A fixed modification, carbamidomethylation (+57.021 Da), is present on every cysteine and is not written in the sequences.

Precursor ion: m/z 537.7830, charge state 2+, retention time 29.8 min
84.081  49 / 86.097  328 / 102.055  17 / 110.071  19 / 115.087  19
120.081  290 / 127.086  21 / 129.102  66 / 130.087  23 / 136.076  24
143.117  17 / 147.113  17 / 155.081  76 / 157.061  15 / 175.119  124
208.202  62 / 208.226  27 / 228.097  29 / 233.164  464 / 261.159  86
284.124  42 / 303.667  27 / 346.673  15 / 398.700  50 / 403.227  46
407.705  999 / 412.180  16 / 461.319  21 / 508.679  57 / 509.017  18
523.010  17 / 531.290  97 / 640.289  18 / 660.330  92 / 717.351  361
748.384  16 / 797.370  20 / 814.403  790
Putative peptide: FIPGEQVER
Conf.: 99%
Other contenders: none close
Modifications: none | Molecular formula: C48H75N13O15 | Precursor mass error: +0.8 ppm | Matched intensity: 88% | Cleavages seen: 6 of 8 | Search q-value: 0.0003
Peak assignments: 175.119 (y1+ +R) | 403.227 (y3+ +VE) | 531.290 (y4+ +Q) | 660.330 (y5+ +E) | 717.351 (y6+ +G) | 814.403 (y7+ +P) | 407.705 (y7++) | 261.159 (b2+ +FI) | 797.370 (y7-NH3+) | 398.700 (y7-H2O++) | 233.164 (a2+) | 127.086 (PG-CO internal) | 155.081 (PG internal) | 284.124 (PGE internal) | 412.180 (PGEQ internal) | 640.289 (PGEQVE internal) | 86.097 (Imm-L/I) | 102.055 (Imm-E) | 120.081 (Imm-F)

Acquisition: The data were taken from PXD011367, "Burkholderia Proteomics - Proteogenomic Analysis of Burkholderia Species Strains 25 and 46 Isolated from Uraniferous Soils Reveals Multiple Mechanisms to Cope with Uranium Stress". The sample was obtained from Burkholderia sp. H5.7(2011). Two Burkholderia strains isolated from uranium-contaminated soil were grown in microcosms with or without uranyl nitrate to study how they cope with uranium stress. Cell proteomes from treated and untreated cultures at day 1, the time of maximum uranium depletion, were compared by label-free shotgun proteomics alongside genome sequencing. Conditions of this sample: strain: SRS-46; genome: SAMN08567954; material: cells; treatment: uranyl nitrate; dose: 1000 µM uranium; time: 1 day; medium: 4 M medium with 0.04% yeast extract. Protein cleavage by trypsin. The experiment used Q Exactive as its mass spectrometer.